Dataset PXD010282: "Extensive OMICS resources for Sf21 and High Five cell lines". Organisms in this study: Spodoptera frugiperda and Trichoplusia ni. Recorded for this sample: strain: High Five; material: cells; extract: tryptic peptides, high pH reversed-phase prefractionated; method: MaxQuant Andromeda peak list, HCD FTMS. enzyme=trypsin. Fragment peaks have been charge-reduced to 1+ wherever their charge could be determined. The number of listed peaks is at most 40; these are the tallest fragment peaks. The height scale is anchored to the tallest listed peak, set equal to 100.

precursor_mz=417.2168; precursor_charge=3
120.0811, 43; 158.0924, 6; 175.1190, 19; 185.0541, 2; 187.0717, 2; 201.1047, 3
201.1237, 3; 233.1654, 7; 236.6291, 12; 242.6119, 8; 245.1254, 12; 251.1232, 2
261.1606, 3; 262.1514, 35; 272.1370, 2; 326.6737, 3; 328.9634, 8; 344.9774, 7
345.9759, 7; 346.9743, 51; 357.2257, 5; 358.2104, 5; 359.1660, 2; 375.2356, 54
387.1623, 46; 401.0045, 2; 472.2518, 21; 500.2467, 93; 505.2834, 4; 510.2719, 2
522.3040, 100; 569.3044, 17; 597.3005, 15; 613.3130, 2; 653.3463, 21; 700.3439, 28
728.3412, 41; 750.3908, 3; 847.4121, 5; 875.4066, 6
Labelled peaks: 175.1190 y1 +R | 262.1514 y2 +S | 375.2356 y3 +L | 522.3040 y4 +F | 653.3463 y5 +M | 750.3908 y6 +P | 387.1623 b3 +DDR | 500.2467 b4 +L | 597.3005 b5 +P | 728.3412 b6 +M | 875.4066 b7 +F | 158.0924 y1-NH3 | 245.1254 y2-NH3 | 357.2257 y3-H2O | 358.2104 y3-NH3 | 359.1660 a3 | 472.2518 a4 | 569.3044 a5 | 700.3439 a6 | 847.4121 a7 | 201.1237 internal LS | 233.1654 internal FL-CO | 261.1606 internal FL | 272.1370 internal DR | 120.0811 F immonium
Possible peptides:
* DDRLPMFLSR, probability 98%
Formula: C54H88N16O16S
Matched intensity: 84%
Bond coverage: 7 of 9
Order not fixed by the main ion series: D1-R3